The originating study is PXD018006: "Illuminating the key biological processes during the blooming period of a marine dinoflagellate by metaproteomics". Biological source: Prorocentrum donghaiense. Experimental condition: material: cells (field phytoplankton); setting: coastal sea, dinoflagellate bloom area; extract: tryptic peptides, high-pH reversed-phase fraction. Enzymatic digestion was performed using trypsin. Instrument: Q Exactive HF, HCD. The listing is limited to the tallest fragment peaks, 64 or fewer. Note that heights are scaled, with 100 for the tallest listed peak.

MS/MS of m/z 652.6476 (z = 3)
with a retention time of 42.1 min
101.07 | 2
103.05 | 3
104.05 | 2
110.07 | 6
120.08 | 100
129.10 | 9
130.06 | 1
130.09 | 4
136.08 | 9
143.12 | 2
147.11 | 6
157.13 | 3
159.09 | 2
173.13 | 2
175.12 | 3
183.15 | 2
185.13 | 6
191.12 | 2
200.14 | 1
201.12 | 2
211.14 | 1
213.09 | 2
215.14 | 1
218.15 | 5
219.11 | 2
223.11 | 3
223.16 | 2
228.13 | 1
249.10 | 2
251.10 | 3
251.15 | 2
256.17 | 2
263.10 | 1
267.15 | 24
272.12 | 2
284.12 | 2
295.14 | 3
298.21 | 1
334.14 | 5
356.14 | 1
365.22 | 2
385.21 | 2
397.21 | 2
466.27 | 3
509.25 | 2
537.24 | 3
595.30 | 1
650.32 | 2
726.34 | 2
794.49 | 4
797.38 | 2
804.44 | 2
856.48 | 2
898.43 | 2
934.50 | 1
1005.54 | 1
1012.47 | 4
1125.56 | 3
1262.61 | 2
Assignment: FFDGVQHINTAMETFAK
P(correct): 0.99
Mods: none; Molecular formula: C89H130N22O26S; Calculated monoisotopic mass: 1954.9247 Da; Precursor error: -1.9 ppm; Intensity explained: 72%; Bond coverage: 12 of 16; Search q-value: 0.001; Source protein: CobW/HypB/UreG nucleotide-binding domain-containing protein (PCOR1329_LOCUS49871, A0ABN9UMG1); Precursor neutral mass: 1954.921 Da
Identified fragments:
120.08  immonium F
267.15  a2
129.10  y1-H2O
147.11  y1
110.07  immonium H
218.15  y2
1012.47  y9
130.09  y1-NH3
1125.56  y10
295.14  b2
466.27  y4
101.07  immonium Q
104.05  immonium M
201.12  y2-NH3
797.38  y7
726.34  y6
219.11  int FA
365.22  y3
1262.61  y11
191.12  int FA-CO
223.16  int HI-CO
898.43  y8
251.15  int HI
272.12  int DGV
200.14  y2-H2O
263.10  int FD
595.30  y5
228.13  int VQ